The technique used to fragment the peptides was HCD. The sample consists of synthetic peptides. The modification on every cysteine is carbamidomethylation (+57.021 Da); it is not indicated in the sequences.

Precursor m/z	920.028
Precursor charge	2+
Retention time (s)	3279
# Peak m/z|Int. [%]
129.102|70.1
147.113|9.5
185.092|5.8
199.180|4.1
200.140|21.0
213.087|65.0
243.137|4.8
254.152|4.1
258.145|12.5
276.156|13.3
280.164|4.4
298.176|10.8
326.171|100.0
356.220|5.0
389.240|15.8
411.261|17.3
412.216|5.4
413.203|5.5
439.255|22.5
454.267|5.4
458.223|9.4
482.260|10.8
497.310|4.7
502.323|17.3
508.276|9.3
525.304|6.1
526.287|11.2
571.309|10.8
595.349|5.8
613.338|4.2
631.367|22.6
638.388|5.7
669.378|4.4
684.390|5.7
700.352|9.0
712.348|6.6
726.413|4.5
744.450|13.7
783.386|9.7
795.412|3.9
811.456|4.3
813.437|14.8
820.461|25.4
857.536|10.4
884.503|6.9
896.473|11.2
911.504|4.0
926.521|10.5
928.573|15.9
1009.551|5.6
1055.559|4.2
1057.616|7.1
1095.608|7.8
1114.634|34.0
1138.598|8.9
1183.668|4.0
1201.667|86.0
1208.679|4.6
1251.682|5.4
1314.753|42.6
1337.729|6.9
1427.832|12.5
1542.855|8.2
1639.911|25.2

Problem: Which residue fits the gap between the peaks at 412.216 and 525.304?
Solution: Spacing 113.088 -> leucine or isoleucine (L/I), residue mass 113.084.

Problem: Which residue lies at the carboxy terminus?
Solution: Lysine (K).

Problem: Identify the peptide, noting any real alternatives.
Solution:
* AKPDIISGEALIELLEK - very high, 99%

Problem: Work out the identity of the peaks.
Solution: y1-H2O = 129.10, y1 = 147.11, PD-CO internal = 185.09, b2 = 200.14, PD internal = 213.09, y2-H2O = 258.15, y2 = 276.16, b3-NH3 = 280.16, PDI internal = 326.17, LIE internal = 356.22, y3 = 389.24, b4 = 412.22, PDII internal = 439.26, KPDI internal = 454.27, a5 = 497.31, y4 = 502.32, b5-NH3 = 508.28, b5 = 525.30, PDIIS internal = 526.29, y5 = 631.37, b6 = 638.39, y6 = 744.45, y15-H2O^2 = 811.46, y15^2 = 820.46, y7 = 857.54, y16^2 = 884.50, parent-NH3^2 = 911.50, y8 = 928.57, y9 = 1057.62, b11 = 1095.61, y10 = 1114.63, y11-H2O = 1183.67, y11 = 1201.67, b12 = 1208.68, y12 = 1314.75, b13 = 1337.73, y13 = 1427.83, y14 = 1542.86, y15 = 1639.91